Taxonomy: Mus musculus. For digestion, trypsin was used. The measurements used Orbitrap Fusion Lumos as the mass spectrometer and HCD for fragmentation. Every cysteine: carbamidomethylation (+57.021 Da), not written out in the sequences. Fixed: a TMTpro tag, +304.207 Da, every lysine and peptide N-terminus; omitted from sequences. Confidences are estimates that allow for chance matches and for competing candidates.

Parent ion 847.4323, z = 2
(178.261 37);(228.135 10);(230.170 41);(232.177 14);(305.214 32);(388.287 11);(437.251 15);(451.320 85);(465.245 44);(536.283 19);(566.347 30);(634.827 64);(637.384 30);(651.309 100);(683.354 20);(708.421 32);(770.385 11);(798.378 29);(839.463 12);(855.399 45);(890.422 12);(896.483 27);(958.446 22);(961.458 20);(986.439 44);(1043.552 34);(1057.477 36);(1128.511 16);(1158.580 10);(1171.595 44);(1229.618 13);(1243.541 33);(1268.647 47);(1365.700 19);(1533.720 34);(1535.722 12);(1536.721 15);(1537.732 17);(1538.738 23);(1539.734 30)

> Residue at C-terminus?
Lysine, i.e. K.

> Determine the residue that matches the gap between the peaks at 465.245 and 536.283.
Peak-to-peak difference 71.038; matches alanine (A), residue mass 71.037.

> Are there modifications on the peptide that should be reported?
No, there is none to report.

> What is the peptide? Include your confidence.
CADFGMAADK
Certainty: 0.99

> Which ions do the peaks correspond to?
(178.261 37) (unknown);(228.135 10) (unknown);(230.170 41) (unknown);(232.177 14) (unknown);(305.214 32) (whole tag);(388.287 11) (unknown);(437.251 15) (a1);(451.320 85) (y1);(465.245 44) (b1);(536.283 19) (b2);(566.347 30) (y2);(634.827 64) (unknown);(637.384 30) (y3);(651.309 100) (b3);(683.354 20) (unknown);(708.421 32) (y4);(770.385 11) (a4);(798.378 29) (b4);(839.463 12) (y5);(855.399 45) (b5);(890.422 12) (unknown);(896.483 27) (y6);(958.446 22) (a6);(961.458 20) (unknown);(986.439 44) (b6);(1043.552 34) (y7);(1057.477 36) (b7);(1128.511 16) (b8);(1158.580 10) (y8);(1171.595 44) (unknown);(1229.618 13) (y9);(1243.541 33) (b9);(1268.647 47) (unknown);(1365.700 19) (unknown);(1533.720 34) (unknown);(1535.722 12) (unknown);(1536.721 15) (unknown);(1537.732 17) (unknown);(1538.738 23) (unknown);(1539.734 30) (unknown)

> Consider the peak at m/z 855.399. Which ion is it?
m/z 855.399, ion b5, the first 5 residues (CADFG), charge 1+.

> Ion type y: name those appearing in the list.
y1, y2, y3, y4, y5, y6, y7, y8 and y9.

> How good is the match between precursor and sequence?
Theoretical m/z = 847.4303, thus error = +2.4 ppm.

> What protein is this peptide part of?
Propionyl-CoA carboxylase beta chain, mitochondrial (Pccb, Q99MN9), residues 92 to 101.